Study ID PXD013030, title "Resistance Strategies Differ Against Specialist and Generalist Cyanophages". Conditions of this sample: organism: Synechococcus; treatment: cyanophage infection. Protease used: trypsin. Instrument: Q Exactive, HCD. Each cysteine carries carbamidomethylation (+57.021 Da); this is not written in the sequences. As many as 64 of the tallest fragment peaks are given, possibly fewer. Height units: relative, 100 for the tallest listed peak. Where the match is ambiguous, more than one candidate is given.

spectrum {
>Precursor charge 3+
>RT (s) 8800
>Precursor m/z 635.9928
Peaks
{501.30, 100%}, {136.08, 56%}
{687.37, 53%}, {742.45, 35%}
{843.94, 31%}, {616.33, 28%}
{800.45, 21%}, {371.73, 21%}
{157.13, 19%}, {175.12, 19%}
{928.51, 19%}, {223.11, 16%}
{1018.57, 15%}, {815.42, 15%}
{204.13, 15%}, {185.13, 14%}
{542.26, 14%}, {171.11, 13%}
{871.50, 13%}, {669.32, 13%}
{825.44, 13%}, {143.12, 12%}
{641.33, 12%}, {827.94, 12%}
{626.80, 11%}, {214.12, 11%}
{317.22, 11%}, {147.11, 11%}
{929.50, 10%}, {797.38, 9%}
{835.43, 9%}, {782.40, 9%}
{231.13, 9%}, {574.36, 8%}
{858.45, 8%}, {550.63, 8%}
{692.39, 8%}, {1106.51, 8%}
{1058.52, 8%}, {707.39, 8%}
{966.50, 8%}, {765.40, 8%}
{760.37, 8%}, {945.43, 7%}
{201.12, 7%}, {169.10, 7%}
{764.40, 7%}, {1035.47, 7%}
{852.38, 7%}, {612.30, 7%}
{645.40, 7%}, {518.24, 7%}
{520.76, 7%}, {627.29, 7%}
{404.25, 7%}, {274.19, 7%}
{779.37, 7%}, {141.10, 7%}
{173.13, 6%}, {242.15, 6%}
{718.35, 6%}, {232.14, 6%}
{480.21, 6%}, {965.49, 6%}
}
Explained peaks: none made
Best match: unidentified
Neutral mass: 1904.957 Da